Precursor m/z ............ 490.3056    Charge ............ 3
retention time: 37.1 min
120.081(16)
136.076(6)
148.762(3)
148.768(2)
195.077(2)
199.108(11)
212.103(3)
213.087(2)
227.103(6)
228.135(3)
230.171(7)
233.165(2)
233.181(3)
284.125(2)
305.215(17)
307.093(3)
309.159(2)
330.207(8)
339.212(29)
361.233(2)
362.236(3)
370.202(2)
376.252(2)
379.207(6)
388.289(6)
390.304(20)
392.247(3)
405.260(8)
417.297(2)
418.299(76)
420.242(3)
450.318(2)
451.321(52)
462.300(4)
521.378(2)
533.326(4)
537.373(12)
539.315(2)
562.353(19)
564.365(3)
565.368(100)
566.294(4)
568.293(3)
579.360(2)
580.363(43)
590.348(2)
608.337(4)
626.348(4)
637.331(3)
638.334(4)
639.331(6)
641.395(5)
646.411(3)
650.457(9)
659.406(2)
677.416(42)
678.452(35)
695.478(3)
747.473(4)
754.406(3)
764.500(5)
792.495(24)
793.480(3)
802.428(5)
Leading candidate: [+304.2071]-IFLNPEK[+304.2071] (0.95)
PTMs: a TMTpro tag on the N-terminus and a TMTpro tag on K7
Precursor mass error: +0.2 ppm
Bonds covered: 6 of 6
Precursor neutral mass: 1467.895 Da
Stretches of unproven order: none
Interpreted peaks:
ion	m/z
y1+	451.321
y2+	580.363
y3+	677.416
y3++	339.212
b1+	418.299
b2+	565.368
b3+	678.452
b4+	792.495
y2-H2O+	562.353
y3-H2O+	659.406
y3-H2O++	330.207
a1+	390.304
a2+	537.373
a3+	650.457
a4+	764.500
PE-CO internal	199.108
NP internal	212.103
PE internal	227.103
LN internal	228.135
Imm-F	120.081
tag ion	305.215

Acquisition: The sample was obtained from Mus musculus. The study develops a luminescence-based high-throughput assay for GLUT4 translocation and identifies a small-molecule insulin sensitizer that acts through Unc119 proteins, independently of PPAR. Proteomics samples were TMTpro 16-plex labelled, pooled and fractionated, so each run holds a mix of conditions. Recorded for this sample: multiplex: pooled TMTpro-16plex channels of mixed experimental conditions. The sample was digested using trypsin. Instrument = Orbitrap Eclipse; fragmentation = HCD.